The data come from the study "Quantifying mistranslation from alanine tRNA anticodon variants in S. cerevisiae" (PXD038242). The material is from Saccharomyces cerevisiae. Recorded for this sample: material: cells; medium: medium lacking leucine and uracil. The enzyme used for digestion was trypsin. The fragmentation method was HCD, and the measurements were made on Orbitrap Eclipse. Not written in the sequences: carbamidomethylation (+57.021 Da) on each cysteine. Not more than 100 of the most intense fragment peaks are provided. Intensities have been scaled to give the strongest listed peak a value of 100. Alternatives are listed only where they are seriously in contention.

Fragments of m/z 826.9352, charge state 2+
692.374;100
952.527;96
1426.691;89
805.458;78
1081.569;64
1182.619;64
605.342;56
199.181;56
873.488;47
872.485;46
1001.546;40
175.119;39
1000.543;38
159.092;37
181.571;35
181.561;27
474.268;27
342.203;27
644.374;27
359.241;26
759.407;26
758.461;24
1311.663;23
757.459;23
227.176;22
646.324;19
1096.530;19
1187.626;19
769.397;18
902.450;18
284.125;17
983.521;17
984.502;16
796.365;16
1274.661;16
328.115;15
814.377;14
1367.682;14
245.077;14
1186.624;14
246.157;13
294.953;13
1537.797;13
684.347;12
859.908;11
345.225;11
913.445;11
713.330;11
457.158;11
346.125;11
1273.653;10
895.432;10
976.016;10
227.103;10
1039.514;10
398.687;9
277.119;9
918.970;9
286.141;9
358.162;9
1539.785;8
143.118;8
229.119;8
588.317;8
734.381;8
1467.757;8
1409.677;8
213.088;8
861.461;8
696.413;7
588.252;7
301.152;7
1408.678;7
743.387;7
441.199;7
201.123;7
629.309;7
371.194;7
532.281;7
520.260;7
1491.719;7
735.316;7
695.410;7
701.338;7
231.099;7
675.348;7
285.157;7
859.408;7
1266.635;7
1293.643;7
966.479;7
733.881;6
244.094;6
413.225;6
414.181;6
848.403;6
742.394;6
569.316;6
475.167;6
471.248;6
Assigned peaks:
692.374  y6
952.527  y8
1426.691  y12
805.458  y7
1081.569  y9
1182.619  y10
605.342  y5
199.181  a2
175.119  y1
342.203  b3
1311.663  y11
227.176  b2
328.115  int. DET-H2O
245.077  int. DE
345.225  y3
346.125  int. DET
277.119  int. EF
358.162  int. LDE
1539.785  y13
229.119  int. LD
588.317  y5-NH3
1409.677  y12-H2O iso1
213.088  int. ET-H2O
1408.678  y12-H2O
201.123  int. LS
532.281  y9-H2O++
701.338  b6
231.099  int. ET
675.348  y6-NH3
1293.643  y11-H2O
848.403  b7
475.167  int. DETE
471.248  b4
Sequences that fit:
1. LLDETEFLSPYGIR - very strong, 99%
Modified residues: none; Elemental formula: C76H117N17O24; Theoretical neutral mass: 1651.8457 Da; Error: +6.1 ppm; Bond coverage: 11 of 13; From protein: Uncharacterized protein YMR196W (YMR196W, Q04336); Organism: Saccharomyces cerevisiae; Measured neutral mass: 1651.856 Da; Order not fixed by the main ion series: P10-Y11, G12-I13